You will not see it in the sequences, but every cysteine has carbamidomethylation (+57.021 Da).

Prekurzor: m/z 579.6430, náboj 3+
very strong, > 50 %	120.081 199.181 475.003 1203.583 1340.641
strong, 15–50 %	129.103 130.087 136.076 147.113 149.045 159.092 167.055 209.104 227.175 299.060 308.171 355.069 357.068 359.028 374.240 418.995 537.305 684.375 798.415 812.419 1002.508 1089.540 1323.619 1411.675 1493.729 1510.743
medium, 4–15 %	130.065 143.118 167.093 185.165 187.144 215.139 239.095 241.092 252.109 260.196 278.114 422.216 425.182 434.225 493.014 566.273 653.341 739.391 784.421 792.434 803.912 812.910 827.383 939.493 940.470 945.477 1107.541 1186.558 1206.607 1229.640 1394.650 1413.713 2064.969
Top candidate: ILVAHNSGFNFYNLK
Match confidence: confident, 99%
Molecular formula: C82H121N21O21; Theoretical neutral mass: 1735.9046 Da; Intensity explained: 63%; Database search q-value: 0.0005
Peaks accounted for:
mz,ion
147.113,y1 +K
260.196,y2 +L
374.240,y3 +N
537.305,y4 +Y
684.375,y5 +F
798.415,y6 +N
945.477,y7 +F
1002.508,y8 +G
1089.540,y9 +S
1203.583,y10 +N
1340.641,y11 +H
1411.675,y12 +A
1510.743,y13 +V
812.419,y14(2+) +L
227.175,b2 +IL
792.434,b8
939.493,b9 +F
129.103,y1-H2O
130.087,y1-NH3
1186.558,y10-NH3
1323.619,y11-NH3
1394.650,y12-NH3
1493.729,y13-NH3
803.912,y14-NH3(2+)
199.181,a2
209.104,int(AH)
252.109,int(HN)
278.114,int(YN)
308.171,int(VAH)
422.216,int(VAHN)
425.182,int(NFY)
120.081,immonium F
136.076,immonium Y

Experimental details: This one is from Flavobacterium johnsoniae. Sample conditions: strain: CJ1827 (streptomycin-resistant derivative of ATCC 17061); material: cell lysate; medium: Casitone Yeast Extract (CYE); extract: anti-GFP co-immunoprecipitation after DSSO cross-linking. Proteins were proteolysed with trypsin. Instrument = Q Exactive Plus. Fragment m/z values are singly charged equivalents where a charge could be assigned, and as recorded otherwise.